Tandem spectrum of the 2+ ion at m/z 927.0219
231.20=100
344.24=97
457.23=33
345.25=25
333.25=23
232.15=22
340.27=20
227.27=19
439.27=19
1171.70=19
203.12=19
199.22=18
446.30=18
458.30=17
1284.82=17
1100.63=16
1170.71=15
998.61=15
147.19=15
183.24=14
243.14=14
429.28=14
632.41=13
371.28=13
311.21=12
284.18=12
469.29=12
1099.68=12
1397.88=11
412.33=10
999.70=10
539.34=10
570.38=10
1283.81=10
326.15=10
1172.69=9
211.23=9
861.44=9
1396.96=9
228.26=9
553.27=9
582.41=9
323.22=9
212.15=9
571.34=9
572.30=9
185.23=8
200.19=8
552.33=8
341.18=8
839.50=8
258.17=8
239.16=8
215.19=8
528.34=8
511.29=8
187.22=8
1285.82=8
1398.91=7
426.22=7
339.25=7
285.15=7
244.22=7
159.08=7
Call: TEIILLATHTQSVLGEK
Match probability: 99%
Close rivals: none close
PTMs: none
Molecular formula: C82H141N21O27
Matched intensity: 50%
Cleavages seen: 12 of 16
Protein match: 40S ribosomal protein S3 (551330, A0A7M7TFN6)
Protein positions: 47-63
Taxon: Apis mellifera
Observed mass: 1852.029 Da
Order taken from the database: T1-E2, T10-Q11, S12-V13, G15-E16
Marked peaks:
* 147.19 = y(1) +K
* 333.25 = y(3) +GE
* 446.30 = y(4) +L
* 632.41 = y(6) +SV
* 861.44 = y(8) +TQ
* 998.61 = y(9) +H
* 1099.68 = y(10) +T
* 1170.71 = y(11) +A
* 1283.81 = y(12) +L
* 1396.96 = y(13) +L
* 231.20 = b(2) +TE
* 344.24 = b(3) +I
* 457.23 = b(4) +I
* 570.38 = b(5) +L
* 258.17 = y(2)-H2O
* 528.34 = y(5)-NH3
* 326.15 = b(3)-H2O
* 439.27 = b(4)-H2O
* 552.33 = b(5)-H2O
* 203.12 = a(2)
* 429.28 = y(4)-NH3 or a(4)
* 999.70 = y(9)+i

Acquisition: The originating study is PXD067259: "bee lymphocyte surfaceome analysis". The origin of the sample is Apis mellifera. The sample: material: hemocytes; extract: cell-surface tryptic shaving peptides. Protein digestion was performed with trypsin. Peptides were fragmented with HCD and the spectra were recorded on Orbitrap Exploris 240. Fragments were measured at unit resolution, so match them within 0.5 m/z.